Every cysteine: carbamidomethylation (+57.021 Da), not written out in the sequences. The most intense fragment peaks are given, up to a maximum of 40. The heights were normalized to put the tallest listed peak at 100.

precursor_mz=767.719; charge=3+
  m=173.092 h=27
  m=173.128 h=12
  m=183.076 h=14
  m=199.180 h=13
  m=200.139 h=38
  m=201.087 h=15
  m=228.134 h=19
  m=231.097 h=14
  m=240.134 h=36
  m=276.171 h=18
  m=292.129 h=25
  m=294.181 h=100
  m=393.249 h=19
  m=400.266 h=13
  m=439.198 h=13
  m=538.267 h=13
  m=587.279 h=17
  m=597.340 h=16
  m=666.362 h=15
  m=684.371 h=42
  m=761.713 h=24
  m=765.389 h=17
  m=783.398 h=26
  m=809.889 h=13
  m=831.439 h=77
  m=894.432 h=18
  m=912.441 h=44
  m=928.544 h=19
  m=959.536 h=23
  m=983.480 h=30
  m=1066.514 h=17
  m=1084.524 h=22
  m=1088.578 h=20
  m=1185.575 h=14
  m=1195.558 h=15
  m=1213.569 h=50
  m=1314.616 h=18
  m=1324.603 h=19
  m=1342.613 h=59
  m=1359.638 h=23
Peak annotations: 173.092 is a2, 183.076 is b2-H2O, 201.087 is b2, 231.097 is internal TE, 276.171 is y2-H2O, 292.129 is internal FSG, 294.181 is y2, 393.249 is y3, 439.198 is internal FSGF, 587.279 is b5, 597.340 is y5, 666.362 is y6-H2O, 684.371 is y6, 761.713 is parent-H2O 3+, 765.389 is b7-H2O, 783.398 is b7, 831.439 is y7, 894.432 is b8-H2O, 912.441 is b8, 959.536 is y8, 983.480 is b9, 1066.514 is b10-H2O, 1084.524 is b10, 1088.578 is y9, 1185.575 is a11, 1195.558 is b11-H2O, 1213.569 is b11, 1314.616 is a12, 1324.603 is b12-H2O, 1342.613 is b12
Possible sequences: {"EATERPVEATEEKFSGFVFK": "99%"}
PTMs: none
Share of listed intensity explained: 81%
Backbone bonds with an ion: 13 of 19
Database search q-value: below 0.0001
Protein: Peptide chain release factor 3 (prfC, B6ENF7)
Taxon: Aliivibrio salmonicida
Observed mass: 2300.135 Da

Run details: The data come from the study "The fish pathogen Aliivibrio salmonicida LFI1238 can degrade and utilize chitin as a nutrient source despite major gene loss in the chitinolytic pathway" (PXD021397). The specimen is from Aliivibrio salmonicida LFI1238. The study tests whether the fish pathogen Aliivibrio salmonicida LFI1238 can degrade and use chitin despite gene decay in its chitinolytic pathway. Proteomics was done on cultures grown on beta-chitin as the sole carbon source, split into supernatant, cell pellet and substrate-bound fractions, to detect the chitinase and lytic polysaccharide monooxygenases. The sample: strain: LFI1238; medium: minimal medium with 1% beta-chitin as sole carbon source; time: mid-exponential phase. The digesting enzyme was trypsin. Note that the data were acquired on Q Exactive with HCD fragmentation.